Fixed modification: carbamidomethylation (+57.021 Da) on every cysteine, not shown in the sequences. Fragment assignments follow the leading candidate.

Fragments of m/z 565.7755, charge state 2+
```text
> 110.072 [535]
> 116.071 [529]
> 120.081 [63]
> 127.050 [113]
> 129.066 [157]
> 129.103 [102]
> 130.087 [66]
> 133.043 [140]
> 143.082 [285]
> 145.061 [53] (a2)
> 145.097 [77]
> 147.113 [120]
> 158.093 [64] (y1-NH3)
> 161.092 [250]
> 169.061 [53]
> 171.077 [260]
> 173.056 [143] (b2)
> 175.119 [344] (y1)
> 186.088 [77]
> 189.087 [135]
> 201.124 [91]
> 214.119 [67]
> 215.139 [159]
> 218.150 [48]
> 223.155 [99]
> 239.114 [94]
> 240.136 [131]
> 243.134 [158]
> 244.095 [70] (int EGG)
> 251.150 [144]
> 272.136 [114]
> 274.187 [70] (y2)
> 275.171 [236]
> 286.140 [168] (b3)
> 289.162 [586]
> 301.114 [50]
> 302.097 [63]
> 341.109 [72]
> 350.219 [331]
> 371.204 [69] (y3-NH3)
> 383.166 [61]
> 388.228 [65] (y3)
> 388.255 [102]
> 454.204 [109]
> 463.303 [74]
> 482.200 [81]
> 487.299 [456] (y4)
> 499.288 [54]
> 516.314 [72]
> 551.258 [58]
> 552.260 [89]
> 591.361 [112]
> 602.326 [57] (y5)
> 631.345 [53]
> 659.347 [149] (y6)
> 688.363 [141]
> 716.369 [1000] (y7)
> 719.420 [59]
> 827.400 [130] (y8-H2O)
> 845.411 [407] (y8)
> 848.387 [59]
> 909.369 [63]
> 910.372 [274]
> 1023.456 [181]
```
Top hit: GDLEGGDVNVR (confident)
Modifications: none | Formula: C45H75N15O19 | Precursor error: +0.1 ppm | Explained intensity: 32% | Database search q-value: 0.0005 | Precursor neutral mass: 1129.536 Da | Residues whose order the peaks leave open: G1-D2

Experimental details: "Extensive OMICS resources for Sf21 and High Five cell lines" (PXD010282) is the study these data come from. Species listed for the study: Spodoptera frugiperda and Trichoplusia ni. The sample: strain: Sf21; material: cells; extract: tryptic peptides, high pH reversed-phase prefractionated; method: MaxQuant Andromeda peak list, HCD FTMS. Enzyme used for proteolysis: trypsin. Multiply charged fragments may be listed at their singly charged m/z, since the data were charge-deconvoluted.